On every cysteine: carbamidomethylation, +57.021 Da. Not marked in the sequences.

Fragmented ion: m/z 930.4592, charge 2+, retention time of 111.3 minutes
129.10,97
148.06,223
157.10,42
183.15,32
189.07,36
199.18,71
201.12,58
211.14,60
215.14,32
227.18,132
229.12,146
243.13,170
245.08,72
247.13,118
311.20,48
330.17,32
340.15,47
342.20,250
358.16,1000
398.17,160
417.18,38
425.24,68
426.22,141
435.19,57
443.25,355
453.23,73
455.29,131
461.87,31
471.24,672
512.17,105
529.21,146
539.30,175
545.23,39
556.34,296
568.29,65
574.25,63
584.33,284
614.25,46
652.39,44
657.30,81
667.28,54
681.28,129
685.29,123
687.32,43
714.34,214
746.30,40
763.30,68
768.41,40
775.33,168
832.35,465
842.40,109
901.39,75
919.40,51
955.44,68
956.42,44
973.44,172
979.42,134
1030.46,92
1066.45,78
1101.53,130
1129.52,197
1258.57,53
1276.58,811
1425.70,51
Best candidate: LEDLLPLSFGPDQMGVE
Probability correct: 99%
Formula: C83H130N18O28S | Calculated mass: 1858.9023 Da | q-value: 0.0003 | Cleavage: one end was not made by the enzyme | Residues the ladder does not order: L1-E2, P6-L7, P11-Q13, M14-G15
Annotation: 129.10 = int GV-CO, 148.06 = y1, 157.10 = int GV, 183.15 = int LP-CO, 189.07 = int MG, 199.18 = int LL-CO, 201.12 = int LS, 211.14 = int LP, 215.14 = a2, 227.18 = int LL, 229.12 = y2-H2O, 243.13 = b2, 245.08 = int ED, 247.13 = y2, 340.15 = b3-H2O, 342.20 = int DLL, 358.16 = b3, 398.17 = int GPDQ, 417.18 = y4-H2O, 435.19 = y4, 443.25 = a4, 453.23 = b4-H2O, 471.24 = b4, 529.21 = int PDQMG, 545.23 = y5-H2O, 556.34 = a5, 584.33 = b5, 775.33 = y7, 832.35 = y8, 979.42 = y9, 1066.45 = y10, 1258.57 = y12-H2O, 1276.58 = y12

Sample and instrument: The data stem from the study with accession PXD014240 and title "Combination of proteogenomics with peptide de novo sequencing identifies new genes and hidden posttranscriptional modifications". The sample analysed here came from Sordaria macrospora. Digested with trypsin.